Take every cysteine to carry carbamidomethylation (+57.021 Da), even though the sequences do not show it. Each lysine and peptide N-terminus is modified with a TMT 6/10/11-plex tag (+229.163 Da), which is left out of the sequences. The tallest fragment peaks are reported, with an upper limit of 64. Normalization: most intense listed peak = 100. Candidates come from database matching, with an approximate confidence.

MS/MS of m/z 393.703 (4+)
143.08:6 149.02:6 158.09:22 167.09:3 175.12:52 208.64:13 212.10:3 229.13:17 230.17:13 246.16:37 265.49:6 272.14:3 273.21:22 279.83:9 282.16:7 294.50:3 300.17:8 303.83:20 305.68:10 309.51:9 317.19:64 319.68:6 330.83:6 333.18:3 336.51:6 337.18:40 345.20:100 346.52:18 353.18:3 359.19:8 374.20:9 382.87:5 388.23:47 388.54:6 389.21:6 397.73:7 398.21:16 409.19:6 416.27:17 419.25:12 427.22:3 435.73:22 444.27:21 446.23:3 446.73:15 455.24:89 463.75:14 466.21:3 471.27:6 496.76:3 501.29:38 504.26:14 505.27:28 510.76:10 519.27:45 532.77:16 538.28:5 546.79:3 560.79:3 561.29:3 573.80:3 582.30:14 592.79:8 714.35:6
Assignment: DVGHRDQM[+15.9949]AAAR - 0.99
Mods: oxidation on M8 | Theoretical neutral mass: 1570.7837 Da | Share of listed intensity explained: 68% | Source protein: Catenin alpha-1 (CTNNA1, P35221) | Protein positions: 200-211 | Precursor neutral mass: 1570.783 Da | Order not shown by the fragments: none
Identified fragments: y1 (175.12), y2 (246.16), y3 (317.19), y4 (388.23), b1 (345.20), b2 (444.27), b3 (501.29), b4^2+ (319.68), b5^2+ (397.73), b5^3+ (265.49), b6^2+ (455.24), b6^3+ (303.83), b7^2+ (519.27), b7^3+ (346.52), b8^2+ (592.79), y1-17 (158.09), y2-17 (229.13), y3-17 (300.17), y5-64 (471.27), y7-64 (714.35), b5-17^2+ (389.21), b6-18^2+ (446.23), b6-17^2+ (446.73), b7-17^2+ (510.76), a2 (416.27), AA internal (143.08), RD internal (272.14), HRD internal (409.19), GHRD internal (466.21), cleaved tag (230.17)

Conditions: The sample originates from Homo sapiens. Sample details: material: lung tissue; clinical group: never-smoker lung adenocarcinoma without EGFR or ALK alteration; extract: tryptic peptides, high-pH reversed-phase fraction, global proteome; fraction: 13. Proteins were proteolysed with trypsin. Instrument = Q Exactive; fragmentation = HCD.